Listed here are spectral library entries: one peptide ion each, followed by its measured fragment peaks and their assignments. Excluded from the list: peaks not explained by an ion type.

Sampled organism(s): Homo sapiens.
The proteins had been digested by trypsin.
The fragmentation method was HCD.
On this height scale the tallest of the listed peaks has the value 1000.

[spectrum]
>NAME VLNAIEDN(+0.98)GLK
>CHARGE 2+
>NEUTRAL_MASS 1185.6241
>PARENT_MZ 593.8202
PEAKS
    102.055(231) E immonium
    129.102(548) y1-H2O
    130.086(280) y1-NH3
    147.113(542) y1
    185.165(1000) a2
    213.159(529) b2
    260.197(181) y2
    299.171(234) LNA internal
    317.218(465) y3
    327.202(271) b3
    398.239(141) b4
    432.245(383) y4
    547.273(205) y5
    658.298(164) y6-H2O
    676.312(539) y6
    789.397(483) y7
    860.437(303) y8
    957.444(185) y9-NH3
    974.477(578) y9
How sure: 0.99